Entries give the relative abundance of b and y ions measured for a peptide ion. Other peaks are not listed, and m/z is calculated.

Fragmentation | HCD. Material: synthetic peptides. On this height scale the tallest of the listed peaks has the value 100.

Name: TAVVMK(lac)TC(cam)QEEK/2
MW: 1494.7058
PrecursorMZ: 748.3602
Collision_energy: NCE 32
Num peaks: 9
147.1128 15 y1+
173.0921 100 b2+
272.1605 97 b3+
276.1554 7 y2+
371.2289 24 b4+
405.1980 8 y3+
502.2694 6 b5+
533.2566 2 y4+
702.3855 2 b6+

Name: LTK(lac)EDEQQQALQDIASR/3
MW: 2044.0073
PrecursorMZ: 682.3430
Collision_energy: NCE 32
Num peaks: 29
175.1190 99 y1+
215.1390 91 b2+
262.1510 27 y2+
330.1660 33 b5++
333.1881 32 y3+
345.1825 31 y6++
401.7245 25 y7++
446.2722 60 y4+
522.7458 25 b8++
544.2977 29 b4+
561.2991 100 y5+
565.3016 3 y10++
586.7751 43 b9++
622.2937 62 b10++
659.3246 36 b5+
689.3577 92 y6+
693.8522 7 y12++
742.8650 15 b12++
751.3657 14 y13++
788.3672 40 b6+
800.3785 25 b13++
802.4418 77 y7+
873.4789 70 y8+
916.4258 38 b7+
966.4689 15 y16++
1001.5374 28 y9+
1044.4844 26 b8+
1243.5801 3 b10+
1630.7667 3 y14+

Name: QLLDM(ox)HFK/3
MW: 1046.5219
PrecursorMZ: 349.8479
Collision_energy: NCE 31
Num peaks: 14
147.1128 100 y1+
216.1237 31 y3++
242.1499 7 b2+
289.6414 29 y4++
294.1812 74 y2+
347.1549 86 y5++
355.2340 4 b3+
403.6969 78 y6++
431.2401 36 y3+
451.2155 24 b7++
460.2390 5 y7++
578.2755 19 y4+
693.3025 43 y5+
806.3865 15 y6+

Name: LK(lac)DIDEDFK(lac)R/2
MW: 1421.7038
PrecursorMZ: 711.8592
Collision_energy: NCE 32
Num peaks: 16
175.1190 37 y1+
314.2074 50 b2+
329.1763 14 b5++
375.2350 5 y2+
429.2344 48 b3+
522.3035 15 y3+
542.3184 3 b4+
637.3304 30 y4+
655.3171 8 y9++
766.3730 22 y5+
786.3880 2 b6+
881.4000 66 y6+
994.4840 30 y7+
1048.4833 1 b8+
1109.5110 100 y8+
1309.6271 4 y9+

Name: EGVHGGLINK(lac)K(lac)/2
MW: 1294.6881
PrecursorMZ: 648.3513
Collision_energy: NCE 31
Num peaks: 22
110.0706 26 immonium H
187.0713 2 b2+
219.1339 100 y1+
269.1244 1 b6++
286.1397 2 b3+
382.2085 1 b8++
419.2500 77 y2+
423.1987 19 b4+
437.2556 1 y7++
439.2299 4 b9++
480.2201 9 b5+
505.7851 2 y8++
533.2930 25 y3+
537.2416 13 b6+
539.2880 9 b10++
646.3770 2 y4+
650.3256 56 b7+
763.4097 44 b8+
873.5040 1 y7+
877.4526 42 b9+
1077.5687 31 b10+
1109.6313 1 y9+

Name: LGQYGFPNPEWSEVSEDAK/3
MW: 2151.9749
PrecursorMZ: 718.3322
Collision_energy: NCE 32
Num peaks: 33
147.1128 27 y1+
171.1128 20 b2+
218.1499 41 y2+
299.1714 64 b3+
333.1768 19 y3+
389.1849 9 y7++
462.2195 33 y4+
519.2562 13 b5+
525.7405 2 y9++
549.2515 63 y5+
590.2618 3 y10++
638.7882 17 y11++
648.3199 47 y6+
666.3246 47 b6+
695.8097 2 y12++
744.3361 9 y13++
763.3774 4 b7+
777.3625 35 y7+
817.8703 5 y14++
846.3810 4 y15++
864.3945 100 y8+
877.4203 22 b8+
927.9127 4 y16++
974.4730 2 b9+
1050.4739 62 y9+
1103.5156 6 b10+
1179.5165 22 y10+
1276.5692 33 y11+
1289.5950 1 b11+
1390.6121 1 y12+
1487.6649 1 y13+
1691.7548 2 y15+
1691.7700 2 b15+

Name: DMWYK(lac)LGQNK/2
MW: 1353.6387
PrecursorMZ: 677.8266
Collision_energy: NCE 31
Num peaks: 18
147.1128 35 y1+
247.0747 28 b2+
261.1557 56 y2+
389.2143 25 y3+
433.1540 49 b3+
446.2358 84 y4+
461.7533 13 y7++
554.7929 6 y8++
559.3198 88 y5+
596.2173 6 b4+
620.3132 1 y9++
759.4359 100 y6+
796.3334 8 b5+
909.4175 3 b6+
922.4993 100 y7+
966.4390 3 b7+
1094.4976 8 b8+
1108.5786 39 y8+

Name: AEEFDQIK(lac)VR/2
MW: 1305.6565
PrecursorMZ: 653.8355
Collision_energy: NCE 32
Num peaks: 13
175.1190 100 y1+
201.0870 96 b2+
274.1874 35 y2+
330.1296 53 b3+
474.3035 60 y3+
587.3875 46 y4+
715.4461 37 y5+
830.4730 81 y6+
833.3676 2 b7+
977.5414 45 y7+
1033.4836 2 b8+
1106.5841 38 y8+
1132.5521 14 b9+

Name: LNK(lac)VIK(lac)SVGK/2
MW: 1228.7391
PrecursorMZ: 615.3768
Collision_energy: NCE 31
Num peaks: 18
147.1128 16 y1+
204.1343 39 y2+
228.1343 47 b2+
303.2027 10 y3+
352.2211 3 y6++
390.2347 49 y4+
428.2504 83 b3+
464.2791 7 b7++
501.8133 22 y8++
527.3188 20 b4+
558.8348 3 y9++
590.3508 39 y5+
640.4028 4 b5+
703.4349 100 y6+
802.5033 70 y7+
1002.6194 45 y8+
1026.6194 3 b8+
1116.6624 6 y9+